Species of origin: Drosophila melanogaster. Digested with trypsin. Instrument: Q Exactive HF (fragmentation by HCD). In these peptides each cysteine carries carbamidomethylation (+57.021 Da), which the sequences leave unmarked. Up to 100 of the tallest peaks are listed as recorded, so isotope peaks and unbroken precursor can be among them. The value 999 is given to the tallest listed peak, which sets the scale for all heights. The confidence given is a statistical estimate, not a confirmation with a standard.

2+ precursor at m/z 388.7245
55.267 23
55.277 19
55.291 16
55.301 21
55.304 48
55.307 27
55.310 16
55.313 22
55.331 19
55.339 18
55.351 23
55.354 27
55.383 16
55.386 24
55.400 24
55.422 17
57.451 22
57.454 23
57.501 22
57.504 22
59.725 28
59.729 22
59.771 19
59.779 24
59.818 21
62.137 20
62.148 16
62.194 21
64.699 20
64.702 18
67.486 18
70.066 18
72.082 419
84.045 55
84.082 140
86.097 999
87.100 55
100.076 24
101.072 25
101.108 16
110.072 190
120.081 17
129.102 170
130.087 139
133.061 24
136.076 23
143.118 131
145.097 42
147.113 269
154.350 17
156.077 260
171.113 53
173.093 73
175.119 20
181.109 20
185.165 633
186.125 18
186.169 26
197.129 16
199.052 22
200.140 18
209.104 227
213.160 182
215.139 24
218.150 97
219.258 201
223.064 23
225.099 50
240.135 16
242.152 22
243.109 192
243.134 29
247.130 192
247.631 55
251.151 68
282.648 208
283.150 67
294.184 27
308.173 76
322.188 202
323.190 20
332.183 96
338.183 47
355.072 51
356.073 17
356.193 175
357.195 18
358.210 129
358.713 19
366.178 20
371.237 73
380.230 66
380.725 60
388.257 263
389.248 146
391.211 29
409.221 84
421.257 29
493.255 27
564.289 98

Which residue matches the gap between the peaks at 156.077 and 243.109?
The distance between the peaks is 87.032, which fits the residue mass of serine (S), 87.032.

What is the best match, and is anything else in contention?
LVAHLSH
Chance of being right: 0.98

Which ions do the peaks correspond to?
m/z 72.082: imm. V
m/z 86.097: imm. L/I
m/z 87.100: imm. L/I 13C
m/z 110.072: imm. H
m/z 143.118: int(VA-CO)
m/z 156.077: y1
m/z 171.113: int(VA)
m/z 181.109: int(AH-CO)
m/z 185.165: a2
m/z 186.169: a2 13C
m/z 209.104: int(AH)
m/z 213.160: b2
m/z 225.099: y2-H2O
m/z 243.109: y2
m/z 247.130: y4++
m/z 247.631: y4++ 13C
m/z 251.151: int(HL)
m/z 282.648: y5++
m/z 283.150: y5++ 13C
m/z 308.173: int(VAH)
m/z 322.188: int(AHL)
m/z 323.190: int(AHL) 13C
m/z 332.183: y6++
m/z 338.183: y3-H2O
m/z 356.193: y3
m/z 357.195: y3 13C
m/z 409.221: int(AHLS)
m/z 421.257: b4
m/z 493.255: y4
m/z 564.289: y5

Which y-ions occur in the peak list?
y1, y2, y3, y4, y5 and y6.